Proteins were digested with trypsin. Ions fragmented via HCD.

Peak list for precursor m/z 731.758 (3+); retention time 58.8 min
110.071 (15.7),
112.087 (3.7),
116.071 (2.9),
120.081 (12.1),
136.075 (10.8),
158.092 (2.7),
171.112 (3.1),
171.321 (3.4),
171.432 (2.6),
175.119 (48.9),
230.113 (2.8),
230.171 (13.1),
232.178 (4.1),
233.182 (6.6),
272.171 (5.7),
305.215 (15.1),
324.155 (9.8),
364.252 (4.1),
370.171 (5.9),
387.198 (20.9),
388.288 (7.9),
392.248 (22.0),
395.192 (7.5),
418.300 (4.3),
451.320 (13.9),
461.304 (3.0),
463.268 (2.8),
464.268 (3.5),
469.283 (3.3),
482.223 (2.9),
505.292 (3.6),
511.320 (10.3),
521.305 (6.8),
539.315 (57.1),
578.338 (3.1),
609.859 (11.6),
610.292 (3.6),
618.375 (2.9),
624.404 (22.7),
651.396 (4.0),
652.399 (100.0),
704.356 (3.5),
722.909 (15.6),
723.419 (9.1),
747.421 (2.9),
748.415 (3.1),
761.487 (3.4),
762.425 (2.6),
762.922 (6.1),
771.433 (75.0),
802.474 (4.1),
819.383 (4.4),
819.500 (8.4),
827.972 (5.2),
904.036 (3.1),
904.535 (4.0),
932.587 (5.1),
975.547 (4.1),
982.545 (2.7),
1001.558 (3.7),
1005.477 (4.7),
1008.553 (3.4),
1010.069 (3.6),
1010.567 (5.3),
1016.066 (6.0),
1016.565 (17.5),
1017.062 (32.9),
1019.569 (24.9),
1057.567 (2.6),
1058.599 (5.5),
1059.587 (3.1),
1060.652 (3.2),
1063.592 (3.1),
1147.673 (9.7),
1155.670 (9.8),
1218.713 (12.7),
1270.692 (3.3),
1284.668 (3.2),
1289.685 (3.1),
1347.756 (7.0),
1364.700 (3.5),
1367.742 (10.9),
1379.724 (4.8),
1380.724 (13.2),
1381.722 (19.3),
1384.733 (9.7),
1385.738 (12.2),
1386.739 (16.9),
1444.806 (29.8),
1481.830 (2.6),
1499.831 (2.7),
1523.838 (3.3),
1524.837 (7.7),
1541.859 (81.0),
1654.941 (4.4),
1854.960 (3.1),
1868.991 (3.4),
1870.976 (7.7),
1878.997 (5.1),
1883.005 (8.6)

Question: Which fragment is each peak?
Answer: y1+ 175.119, y3+ 387.198, y4+ 819.500, y5+ 932.587, y6+ 1060.652, y7+ 1147.673, y8+ 1218.713, y8++ 609.859, y9+ 1347.756, y10+ 1444.806, y10++ 722.909, y11+ 1541.859, y11++ 771.433, y12+ 1654.941, y12++ 827.972, b1+ 392.248, b2+ 539.315, b3+ 652.399, b6+ 975.547, b11++ 904.036, b13++ 1010.069, y1-NH3+ 158.092, y3-NH3+ 370.171, y4-NH3+ 802.474, y11-H2O+ 1523.838, y11-NH3+ 1524.837, y11-H2O++ 762.425, y11-NH3++ 762.922, b2-H2O+ 521.305, b13-NH3++ 1001.558, a1+ 364.252, a2+ 511.320, a3+ 624.404, int(PPE) 324.155, int(PPEA) 395.192, int(PPEAS) 482.223, int(SQLK[TMTpro]) 761.487, Imm-R-NH3 112.087, Imm-F 120.081, intact tag 305.215, b11++ isotope 904.535, b13++ isotope 1010.567

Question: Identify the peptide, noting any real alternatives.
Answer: [TMTpro]-SFLPPEASQLK[TMTpro]PDR
Assignment confidence: very high, 99%